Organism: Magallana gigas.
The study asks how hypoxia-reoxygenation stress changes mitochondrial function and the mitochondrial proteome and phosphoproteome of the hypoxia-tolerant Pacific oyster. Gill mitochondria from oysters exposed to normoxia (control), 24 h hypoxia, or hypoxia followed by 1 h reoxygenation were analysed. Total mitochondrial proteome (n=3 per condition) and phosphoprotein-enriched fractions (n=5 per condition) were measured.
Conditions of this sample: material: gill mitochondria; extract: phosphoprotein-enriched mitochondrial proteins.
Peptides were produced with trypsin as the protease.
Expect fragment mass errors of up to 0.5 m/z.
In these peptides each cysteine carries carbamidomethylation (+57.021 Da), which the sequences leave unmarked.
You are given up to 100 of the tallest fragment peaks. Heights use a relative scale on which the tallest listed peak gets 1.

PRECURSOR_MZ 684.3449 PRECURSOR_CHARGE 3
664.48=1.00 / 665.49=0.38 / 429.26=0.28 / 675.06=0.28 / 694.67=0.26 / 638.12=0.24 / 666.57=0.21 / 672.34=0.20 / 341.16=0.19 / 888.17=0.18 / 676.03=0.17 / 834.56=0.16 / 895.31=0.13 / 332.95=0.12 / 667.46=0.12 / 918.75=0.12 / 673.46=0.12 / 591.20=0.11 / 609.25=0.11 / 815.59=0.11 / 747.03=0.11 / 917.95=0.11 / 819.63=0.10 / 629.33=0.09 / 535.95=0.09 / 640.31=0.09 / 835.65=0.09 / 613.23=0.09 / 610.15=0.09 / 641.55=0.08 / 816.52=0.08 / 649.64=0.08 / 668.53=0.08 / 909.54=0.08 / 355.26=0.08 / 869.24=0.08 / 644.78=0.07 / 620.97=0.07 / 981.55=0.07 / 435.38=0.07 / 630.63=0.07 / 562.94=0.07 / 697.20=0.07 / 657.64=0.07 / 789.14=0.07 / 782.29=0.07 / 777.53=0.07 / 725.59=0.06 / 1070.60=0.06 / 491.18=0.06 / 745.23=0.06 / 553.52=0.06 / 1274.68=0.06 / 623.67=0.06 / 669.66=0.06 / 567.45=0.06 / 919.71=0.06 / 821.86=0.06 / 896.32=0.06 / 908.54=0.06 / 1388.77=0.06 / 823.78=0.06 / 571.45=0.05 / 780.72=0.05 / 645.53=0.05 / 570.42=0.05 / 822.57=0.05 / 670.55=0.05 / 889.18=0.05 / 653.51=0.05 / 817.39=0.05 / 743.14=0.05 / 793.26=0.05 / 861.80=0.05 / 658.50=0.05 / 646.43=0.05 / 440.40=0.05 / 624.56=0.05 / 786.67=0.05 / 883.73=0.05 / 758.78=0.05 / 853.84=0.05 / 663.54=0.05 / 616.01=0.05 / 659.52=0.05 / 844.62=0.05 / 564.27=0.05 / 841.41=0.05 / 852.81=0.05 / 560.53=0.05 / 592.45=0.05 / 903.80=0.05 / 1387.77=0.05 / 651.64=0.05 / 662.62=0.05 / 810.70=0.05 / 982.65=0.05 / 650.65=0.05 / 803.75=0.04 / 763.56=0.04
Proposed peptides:
#1 LLEHGEEYVFGLPSAYAR	high, 90%
Mods: none; Theoretical neutral mass: 2050.0160 Da; Mass error: -1.5 ppm; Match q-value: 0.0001; Residues the ladder does not order: L1-V9, P13-R18
Annotation: y6+ at 664.48, y6++ at 332.95, y8+ at 834.56, y9+ at 981.55, b9+ at 1070.60, b9++ at 535.95, b11+ at 1274.68, b11++ at 638.12, b12+ at 1387.77, b12++ at 694.67, b10++ or y16+++ at 609.25, y6+ M+1 at 665.49, y8+ M+1 at 835.65, y9+ M+1 at 982.65